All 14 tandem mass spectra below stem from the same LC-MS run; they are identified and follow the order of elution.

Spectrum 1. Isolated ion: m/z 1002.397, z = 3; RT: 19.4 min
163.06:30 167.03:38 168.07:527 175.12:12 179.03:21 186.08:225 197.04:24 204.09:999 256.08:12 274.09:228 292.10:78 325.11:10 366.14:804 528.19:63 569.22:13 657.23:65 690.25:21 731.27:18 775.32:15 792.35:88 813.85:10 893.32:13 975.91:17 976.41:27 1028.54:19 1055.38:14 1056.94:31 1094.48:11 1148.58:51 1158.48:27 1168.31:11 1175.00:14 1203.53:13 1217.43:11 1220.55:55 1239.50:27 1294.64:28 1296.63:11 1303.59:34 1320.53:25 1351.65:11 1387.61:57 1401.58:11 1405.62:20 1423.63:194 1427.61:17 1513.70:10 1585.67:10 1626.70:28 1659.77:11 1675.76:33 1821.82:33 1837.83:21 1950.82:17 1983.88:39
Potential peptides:
1. NQSVPLSC[Carbamidomethyl]C[Carbamidomethyl]R carrying about 1785 Da of N-glycan of unsettled composition: 90%
Annotated peaks:
175.12  y1
792.35  y6
775.32  y6-NH3
168.07  HexNAc-2H2O
186.08  HexNAc-H2O
204.09  HexNAc
366.14  HexHexNAc
528.19  Hex2HexNAc
813.85  Y2²⁺
975.91  Y4²⁺
1056.94  Y5²⁺
1220.55  Y0
1423.63  Y1
1626.70  Y2
1950.82  Y4
976.41  Y4²⁺+i

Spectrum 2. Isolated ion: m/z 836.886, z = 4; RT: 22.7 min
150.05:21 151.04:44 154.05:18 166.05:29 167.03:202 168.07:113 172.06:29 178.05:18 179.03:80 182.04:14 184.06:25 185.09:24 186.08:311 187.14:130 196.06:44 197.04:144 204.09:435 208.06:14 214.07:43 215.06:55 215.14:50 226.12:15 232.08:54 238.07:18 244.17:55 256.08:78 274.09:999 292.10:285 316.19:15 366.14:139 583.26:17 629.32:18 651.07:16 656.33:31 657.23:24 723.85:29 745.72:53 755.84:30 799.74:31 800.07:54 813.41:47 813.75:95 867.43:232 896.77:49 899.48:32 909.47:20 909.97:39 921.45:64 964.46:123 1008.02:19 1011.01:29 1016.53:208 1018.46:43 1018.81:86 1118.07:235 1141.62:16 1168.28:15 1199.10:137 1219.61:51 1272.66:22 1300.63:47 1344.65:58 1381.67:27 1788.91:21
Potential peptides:
1. TITTTEIMNKPEETAKPK and O-linked sugar of composition HexNAc2Hex2NeuAc2 (+1312.455 Da), position not fixed by the fragments: 90%
Annotated peaks:
244.17  y2
899.48  y8
1141.62  y10
1272.66  y11
909.47  y16²⁺
215.14  b2
316.19  b3
1788.91  b16
629.32  b17³⁺
187.14  a2
168.07  HexNAc-2H2O
186.08  HexNAc-H2O
204.09  HexNAc
274.09  NeuAc-H2O
292.10  NeuAc
366.14  HexHexNAc
657.23  HexHexNAcNeuAc
745.72  Y1³⁺
1016.53  Y0²⁺
1118.07  Y1²⁺
656.33  internal PEETAK
909.97  y16²⁺+i

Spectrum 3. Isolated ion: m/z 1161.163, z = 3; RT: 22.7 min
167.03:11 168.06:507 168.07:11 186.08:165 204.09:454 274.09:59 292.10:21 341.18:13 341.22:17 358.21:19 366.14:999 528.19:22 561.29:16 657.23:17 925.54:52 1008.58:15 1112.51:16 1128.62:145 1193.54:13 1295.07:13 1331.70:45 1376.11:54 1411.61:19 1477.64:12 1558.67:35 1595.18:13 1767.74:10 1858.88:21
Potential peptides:
1. LLNINPNK carrying about 2556 Da of N-glycan of unsettled composition: 90%
Annotated peaks:
358.21  y3
341.22  b3
341.18  y3-NH3
168.06  HexNAc-2H2O
186.08  HexNAc-H2O
204.09  HexNAc
366.14  HexHexNAc
528.19  Hex2HexNAc
925.54  Y0
1128.62  Y1
1331.70  Y2

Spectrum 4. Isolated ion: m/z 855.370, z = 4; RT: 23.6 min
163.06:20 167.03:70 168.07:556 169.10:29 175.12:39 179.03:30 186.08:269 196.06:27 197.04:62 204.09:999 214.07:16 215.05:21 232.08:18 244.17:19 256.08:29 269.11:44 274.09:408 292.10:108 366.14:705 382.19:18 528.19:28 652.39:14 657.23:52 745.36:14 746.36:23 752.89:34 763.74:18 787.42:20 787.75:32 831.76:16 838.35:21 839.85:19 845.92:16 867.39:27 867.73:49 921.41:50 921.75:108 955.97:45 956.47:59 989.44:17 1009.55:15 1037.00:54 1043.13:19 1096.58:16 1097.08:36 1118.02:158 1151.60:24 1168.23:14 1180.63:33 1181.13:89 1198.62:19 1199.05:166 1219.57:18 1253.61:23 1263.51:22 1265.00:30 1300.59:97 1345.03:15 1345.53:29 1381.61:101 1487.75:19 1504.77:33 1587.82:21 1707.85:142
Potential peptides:
1. MHLN[Glycan:HexNAc4Hex5NeuAc1]GSNVQVLHR: 90%
Bond coverage: 5 of 12; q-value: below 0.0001
Annotated peaks:
175.12  y1
652.39  y5
1009.55  y9
269.11  b2
382.19  b3
168.07  HexNAc-2H2O
186.08  HexNAc-H2O
204.09  HexNAc
274.09  NeuAc-H2O
292.10  NeuAc
366.14  HexHexNAc
528.19  Hex2HexNAc
657.23  HexHexNAcNeuAc
752.89  Y0²⁺
955.97  Y2²⁺
1037.00  Y3²⁺
1118.02  Y4²⁺
1199.05  Y5²⁺
1504.77  Y0
1707.85  Y1
956.47  Y2²⁺+i

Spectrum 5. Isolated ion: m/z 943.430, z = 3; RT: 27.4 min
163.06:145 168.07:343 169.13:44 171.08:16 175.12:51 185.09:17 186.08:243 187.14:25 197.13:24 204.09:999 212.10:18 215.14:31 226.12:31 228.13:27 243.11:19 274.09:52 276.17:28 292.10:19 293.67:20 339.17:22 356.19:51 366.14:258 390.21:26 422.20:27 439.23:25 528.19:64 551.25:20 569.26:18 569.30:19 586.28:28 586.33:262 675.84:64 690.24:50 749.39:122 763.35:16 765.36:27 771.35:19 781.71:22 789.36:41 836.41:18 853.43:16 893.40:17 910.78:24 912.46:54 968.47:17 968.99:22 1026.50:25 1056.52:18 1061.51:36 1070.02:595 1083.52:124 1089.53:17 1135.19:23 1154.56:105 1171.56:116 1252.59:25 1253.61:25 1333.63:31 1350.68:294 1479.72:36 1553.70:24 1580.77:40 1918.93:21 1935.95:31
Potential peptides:
1. LNQTEPVAGNYYPVNTR plus an N-glycan near 892 Da; its composition is open: 90%
Annotated peaks:
175.12  y1
276.17  y2
390.21  y3
586.33  y5
293.67  y5²⁺
749.39  y6
912.46  y7
1026.50  y8
1083.52  y9
1154.56  y10
1350.68  y12
675.84  y12²⁺
1479.72  y13
1580.77  y14
228.13  b2
356.19  b3
586.28  b5
853.43  b8
569.30  y5-NH3
339.17  b3-NH3
439.23  b4-H2O
569.26  b5-NH3
836.41  b8-NH3
168.07  HexNAc-2H2O
186.08  HexNAc-H2O
204.09  HexNAc
366.14  HexHexNAc
528.19  Hex2HexNAc
1070.02  Y1²⁺
1171.56  Y2²⁺
1252.59  Y3²⁺
1935.95  Y0
169.13  internal PV-CO
197.13  internal PV
243.11  internal NQ

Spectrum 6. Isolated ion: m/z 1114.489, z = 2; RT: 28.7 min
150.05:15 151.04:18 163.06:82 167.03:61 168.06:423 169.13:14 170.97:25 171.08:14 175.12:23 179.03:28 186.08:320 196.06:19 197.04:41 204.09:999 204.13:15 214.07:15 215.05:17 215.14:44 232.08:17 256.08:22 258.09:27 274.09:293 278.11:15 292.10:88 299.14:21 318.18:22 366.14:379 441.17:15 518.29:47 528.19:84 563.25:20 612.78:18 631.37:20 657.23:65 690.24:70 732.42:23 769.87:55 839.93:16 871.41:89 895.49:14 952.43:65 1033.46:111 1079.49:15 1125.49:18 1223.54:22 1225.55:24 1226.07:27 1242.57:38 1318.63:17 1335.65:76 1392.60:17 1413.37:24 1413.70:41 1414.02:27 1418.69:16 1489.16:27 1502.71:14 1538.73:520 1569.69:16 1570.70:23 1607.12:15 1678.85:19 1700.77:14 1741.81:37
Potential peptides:
1. YYNYTLSINGK with an N-glycan of about 892 Da, composition not settled: 90%
Annotated peaks:
204.13  y2
318.18  y3
518.29  y5
631.37  y6
732.42  y7
895.49  y8
441.17  b3
299.14  a2
168.06  HexNAc-2H2O
186.08  HexNAc-H2O
204.09  HexNAc
366.14  HexHexNAc
528.19  Hex2HexNAc
769.87  Y1²⁺
871.41  Y2²⁺
952.43  Y3²⁺
1033.46  Y4²⁺
1335.65  Y0
1538.73  Y1
1741.81  Y2
215.14  internal TL
278.11  internal YN

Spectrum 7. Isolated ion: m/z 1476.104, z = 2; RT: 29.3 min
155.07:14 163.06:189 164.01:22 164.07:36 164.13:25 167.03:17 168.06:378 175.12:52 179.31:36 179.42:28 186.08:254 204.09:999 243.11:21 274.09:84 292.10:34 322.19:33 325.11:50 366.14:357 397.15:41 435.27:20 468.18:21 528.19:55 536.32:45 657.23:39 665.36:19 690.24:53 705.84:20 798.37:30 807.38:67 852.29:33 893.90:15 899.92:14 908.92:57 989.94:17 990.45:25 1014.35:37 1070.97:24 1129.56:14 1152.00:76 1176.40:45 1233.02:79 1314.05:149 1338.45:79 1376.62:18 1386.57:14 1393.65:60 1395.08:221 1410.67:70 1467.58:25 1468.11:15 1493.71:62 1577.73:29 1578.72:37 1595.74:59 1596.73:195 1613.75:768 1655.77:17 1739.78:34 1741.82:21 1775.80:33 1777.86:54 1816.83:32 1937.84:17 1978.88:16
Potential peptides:
1. QNNGAFNETLFR with an N-glycan of about 1541 Da, composition not settled: 90%
Annotated peaks:
175.12  y1
322.19  y2
435.27  y3
536.32  y4
665.36  y5
243.11  b2
397.15  b4-NH3
468.18  b5-NH3
168.06  HexNAc-2H2O
186.08  HexNAc-H2O
204.09  HexNAc
366.14  HexHexNAc
528.19  Hex2HexNAc
705.84  Y0²⁺
807.38  Y1²⁺
908.92  Y2²⁺
989.94  Y3²⁺
1070.97  Y4²⁺
1152.00  Y5²⁺
1410.67  Y0
1613.75  Y1
1816.83  Y2
1978.88  Y3
990.45  Y3²⁺+i

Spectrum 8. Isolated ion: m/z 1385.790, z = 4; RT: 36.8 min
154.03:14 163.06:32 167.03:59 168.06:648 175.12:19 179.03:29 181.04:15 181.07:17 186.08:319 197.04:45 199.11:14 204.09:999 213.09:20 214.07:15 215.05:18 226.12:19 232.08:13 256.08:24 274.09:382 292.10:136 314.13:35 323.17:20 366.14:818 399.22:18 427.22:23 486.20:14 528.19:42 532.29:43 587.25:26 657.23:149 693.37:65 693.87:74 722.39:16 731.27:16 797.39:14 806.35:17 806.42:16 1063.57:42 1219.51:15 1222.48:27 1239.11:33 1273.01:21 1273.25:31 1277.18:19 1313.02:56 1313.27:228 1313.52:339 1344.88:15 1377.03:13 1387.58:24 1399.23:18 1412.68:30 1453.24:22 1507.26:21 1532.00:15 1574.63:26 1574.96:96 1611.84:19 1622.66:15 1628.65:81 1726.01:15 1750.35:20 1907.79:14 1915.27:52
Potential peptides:
1. TPDLC[Carbamidomethyl]PIFC[Carbamidomethyl]DYYNPPHEC[Carbamidomethyl]EWHYEPC[Carbamidomethyl]GN[Glycan:HexNAc4Hex5NeuAc1]R: 90%
Bond coverage: 7 of 27; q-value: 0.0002
Annotated peaks:
175.12  y1
199.11  b2
314.13  b3
427.22  b4
587.25  b5
797.39  b7
1219.51  b10
399.22  a4
168.06  HexNAc-2H2O
186.08  HexNAc-H2O
204.09  HexNAc
274.09  NeuAc-H2O
292.10  NeuAc
366.14  HexHexNAc
528.19  Hex2HexNAc
657.23  HexHexNAcNeuAc
1277.18  Y1³⁺
1344.88  Y2³⁺
1915.27  Y1²⁺
213.09  internal PD
486.20  internal PDLC[Carbamidomethyl]

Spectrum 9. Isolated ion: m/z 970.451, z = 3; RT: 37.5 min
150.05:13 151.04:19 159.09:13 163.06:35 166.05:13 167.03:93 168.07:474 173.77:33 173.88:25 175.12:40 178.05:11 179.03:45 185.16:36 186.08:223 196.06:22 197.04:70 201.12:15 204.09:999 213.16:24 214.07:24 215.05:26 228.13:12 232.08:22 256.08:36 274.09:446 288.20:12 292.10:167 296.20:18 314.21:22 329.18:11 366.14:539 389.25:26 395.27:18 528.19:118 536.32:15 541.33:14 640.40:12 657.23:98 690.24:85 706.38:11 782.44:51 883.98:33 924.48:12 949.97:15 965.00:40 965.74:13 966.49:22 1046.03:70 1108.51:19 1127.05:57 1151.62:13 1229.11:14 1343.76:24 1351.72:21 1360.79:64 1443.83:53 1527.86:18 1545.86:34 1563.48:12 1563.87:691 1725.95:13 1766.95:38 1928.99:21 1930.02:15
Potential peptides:
1. VITVQVAN[Glycan:HexNAc3Hex4NeuAc1]FTLR: 90%
Bond coverage: 8 of 11; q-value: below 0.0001
Annotated peaks:
175.12  y1
288.20  y2
389.25  y3
536.32  y4
213.16  b2
314.21  b3
541.33  b5
640.40  b6
296.20  b3-H2O
395.27  b4-H2O
185.16  a2
168.07  HexNAc-2H2O
186.08  HexNAc-H2O
204.09  HexNAc
274.09  NeuAc-H2O
292.10  NeuAc
366.14  HexHexNAc
528.19  Hex2HexNAc
657.23  HexHexNAcNeuAc
782.44  Y1²⁺
883.98  Y2²⁺
965.00  Y3²⁺
1046.03  Y4²⁺
1127.05  Y5²⁺
1360.79  Y0
1563.87  Y1
1766.95  Y2
1928.99  Y3
201.12  internal TV
228.13  internal VQ
329.18  internal TVQ

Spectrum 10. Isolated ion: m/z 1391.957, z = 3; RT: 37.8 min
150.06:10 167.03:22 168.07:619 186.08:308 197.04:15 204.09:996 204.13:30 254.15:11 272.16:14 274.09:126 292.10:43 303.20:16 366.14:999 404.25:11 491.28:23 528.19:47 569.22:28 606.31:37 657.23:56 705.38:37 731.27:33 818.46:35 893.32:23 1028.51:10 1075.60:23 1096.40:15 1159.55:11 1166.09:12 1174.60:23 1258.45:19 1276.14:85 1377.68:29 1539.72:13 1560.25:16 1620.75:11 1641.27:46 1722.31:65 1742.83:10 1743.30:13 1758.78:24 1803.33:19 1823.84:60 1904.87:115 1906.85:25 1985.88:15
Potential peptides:
1. GLTLQNSQWMNGTVIVDSTVGK plus an N-glycan near 1826 Da; its composition is open: 90%
Annotated peaks:
204.13  y2
303.20  y3
404.25  y4
491.28  y5
606.31  y6
705.38  y7
818.46  y8
1075.60  y11
272.16  b3
1028.51  b9
1159.55  b10
254.15  b3-H2O
168.07  HexNAc-2H2O
186.08  HexNAc-H2O
204.09  HexNAc
366.14  HexHexNAc
528.19  Hex2HexNAc
1174.60  Y0²⁺
1276.14  Y1²⁺
1377.68  Y2²⁺
1539.72  Y4²⁺
1620.75  Y5²⁺

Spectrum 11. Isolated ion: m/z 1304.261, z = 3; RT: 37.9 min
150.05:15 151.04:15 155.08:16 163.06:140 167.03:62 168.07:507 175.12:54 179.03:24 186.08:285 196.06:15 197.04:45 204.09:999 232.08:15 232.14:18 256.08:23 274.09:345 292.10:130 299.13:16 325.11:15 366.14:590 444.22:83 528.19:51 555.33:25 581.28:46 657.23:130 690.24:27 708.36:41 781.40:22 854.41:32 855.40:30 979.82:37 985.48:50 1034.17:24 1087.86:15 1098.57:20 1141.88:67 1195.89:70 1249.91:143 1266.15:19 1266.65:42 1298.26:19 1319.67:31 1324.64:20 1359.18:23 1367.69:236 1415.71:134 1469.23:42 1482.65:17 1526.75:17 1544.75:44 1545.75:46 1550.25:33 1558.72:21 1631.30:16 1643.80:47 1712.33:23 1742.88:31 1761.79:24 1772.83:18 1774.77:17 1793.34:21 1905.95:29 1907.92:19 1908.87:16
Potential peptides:
1. LPNSTIYVVEPGYLGFTVHPGDR carrying about 1378 Da of N-glycan of unsettled composition, taking the precursor as the M+1 isotope peak: 90%
Annotated peaks:
175.12  y1
444.22  y4
581.28  y5
781.40  y7
985.48  y9
1098.57  y10
1415.71  y13
708.36  y13²⁺
1544.75  y14
1742.88  y16
1905.95  y17
1526.75  y14-H2O
168.07  HexNAc-2H2O
186.08  HexNAc-H2O
204.09  HexNAc
366.14  HexHexNAc
528.19  Hex2HexNAc
979.82  Y2³⁺
1087.86  Y4³⁺
1141.88  Y5³⁺
1266.15  Y0²⁺
1367.69  Y1²⁺
1469.23  Y2²⁺
1550.25  Y3²⁺
155.08  internal PG
299.13  internal PNS
1266.65  Y0²⁺+i
1545.75  y14+i

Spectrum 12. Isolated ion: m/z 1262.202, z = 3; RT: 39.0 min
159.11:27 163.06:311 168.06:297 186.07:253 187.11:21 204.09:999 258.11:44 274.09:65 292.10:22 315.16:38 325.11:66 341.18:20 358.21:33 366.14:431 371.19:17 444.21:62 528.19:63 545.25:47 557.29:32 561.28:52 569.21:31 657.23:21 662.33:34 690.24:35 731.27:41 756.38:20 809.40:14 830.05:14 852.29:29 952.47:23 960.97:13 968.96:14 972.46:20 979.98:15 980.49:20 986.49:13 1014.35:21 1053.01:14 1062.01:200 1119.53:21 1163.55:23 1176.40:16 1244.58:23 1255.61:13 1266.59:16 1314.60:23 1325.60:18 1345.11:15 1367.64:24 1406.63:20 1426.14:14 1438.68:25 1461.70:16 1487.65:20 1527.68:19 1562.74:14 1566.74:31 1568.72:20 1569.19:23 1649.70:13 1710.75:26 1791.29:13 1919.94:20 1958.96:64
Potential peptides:
1. SVQEIQATFFYFTPNK, glycosylated (about 1865 Da of glycan, composition uncertain): 90%
Annotated peaks:
358.21  y3
187.11  b2
315.16  b3
444.21  b4
557.29  b5
756.38  b7
1461.70  b12
1562.74  b13
341.18  y3-NH3
986.49  b9-H2O
159.11  a2
168.06  HexNAc-2H2O
186.07  HexNAc-H2O
204.09  HexNAc
366.14  HexHexNAc
528.19  Hex2HexNAc
830.05  Y3³⁺
1062.01  Y1²⁺
1163.55  Y2²⁺
1244.58  Y3²⁺
1325.60  Y4²⁺
1406.63  Y5²⁺
1919.94  Y0
258.11  internal QE
371.19  internal QEI

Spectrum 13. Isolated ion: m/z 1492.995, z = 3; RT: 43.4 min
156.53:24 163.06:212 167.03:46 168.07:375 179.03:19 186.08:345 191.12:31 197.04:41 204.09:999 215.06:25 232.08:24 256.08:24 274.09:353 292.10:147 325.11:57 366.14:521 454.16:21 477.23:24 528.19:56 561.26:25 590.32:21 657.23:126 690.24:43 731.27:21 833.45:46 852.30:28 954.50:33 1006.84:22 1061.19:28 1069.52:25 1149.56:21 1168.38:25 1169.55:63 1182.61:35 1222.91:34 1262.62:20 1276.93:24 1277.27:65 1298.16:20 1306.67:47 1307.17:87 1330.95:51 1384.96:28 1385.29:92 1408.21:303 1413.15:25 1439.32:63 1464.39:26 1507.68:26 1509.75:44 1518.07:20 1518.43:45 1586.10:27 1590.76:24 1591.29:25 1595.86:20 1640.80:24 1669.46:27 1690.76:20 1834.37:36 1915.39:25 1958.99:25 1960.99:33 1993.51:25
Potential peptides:
1. AFENVTDLQWLILDHNLLENSK, glycosylated (about 1865 Da of glycan, composition uncertain): 90%
Annotated peaks:
477.23  y4
590.32  y5
954.50  y8
1069.52  y9
1182.61  y10
561.26  b5
1262.62  y21-NH3²⁺
191.12  a2
168.07  HexNAc-2H2O
186.08  HexNAc-H2O
204.09  HexNAc
366.14  HexHexNAc
528.19  Hex2HexNAc
1006.84  Y2³⁺
1306.67  Y0²⁺
1408.21  Y1²⁺
1509.75  Y2²⁺
1590.76  Y3²⁺
1307.17  Y0²⁺+i

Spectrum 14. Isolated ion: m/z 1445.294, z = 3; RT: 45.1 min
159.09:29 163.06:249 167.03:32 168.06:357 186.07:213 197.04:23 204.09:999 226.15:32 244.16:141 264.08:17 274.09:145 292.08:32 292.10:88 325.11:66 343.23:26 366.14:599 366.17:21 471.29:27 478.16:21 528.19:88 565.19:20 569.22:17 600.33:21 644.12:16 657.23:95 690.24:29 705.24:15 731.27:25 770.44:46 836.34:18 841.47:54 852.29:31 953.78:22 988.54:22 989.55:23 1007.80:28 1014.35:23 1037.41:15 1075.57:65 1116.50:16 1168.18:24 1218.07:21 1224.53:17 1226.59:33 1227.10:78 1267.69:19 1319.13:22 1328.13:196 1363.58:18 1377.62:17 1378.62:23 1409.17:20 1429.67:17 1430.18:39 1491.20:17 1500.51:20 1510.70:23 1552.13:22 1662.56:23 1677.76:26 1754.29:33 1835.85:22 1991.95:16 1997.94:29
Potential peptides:
1. C[Carbamidomethyl]MWSSALNSLNLSFAGLEQVPK carrying about 1882 Da of N-glycan of unsettled composition: 90%
Annotated peaks:
244.16  y2
343.23  y3
471.29  y4
600.33  y5
770.44  y7
841.47  y8
988.54  y9
1075.57  y10
292.08  b2
478.16  b3
565.19  b4
836.34  b7
1037.41  b9
1377.62  b12
226.15  y2-H2O
705.24  b6-H2O
1835.85  b17-NH3
264.08  a2
168.06  HexNAc-2H2O
186.07  HexNAc-H2O
204.09  HexNAc
274.09  NeuAc-H2O
292.10  NeuAc
366.14  HexHexNAc
528.19  Hex2HexNAc
657.23  HexHexNAcNeuAc
1226.59  Y0²⁺
1328.13  Y1²⁺
1429.67  Y2²⁺
1510.70  Y3²⁺
159.09  Imm-W
989.55  y9+i
1227.10  Y0²⁺+i
1378.62  b12+i
1430.18  Y2²⁺+i

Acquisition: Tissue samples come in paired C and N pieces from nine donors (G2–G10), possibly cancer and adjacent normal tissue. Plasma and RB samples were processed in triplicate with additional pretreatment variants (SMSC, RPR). Digestion protease: trypsin. The experiment used HCD for fragmentation.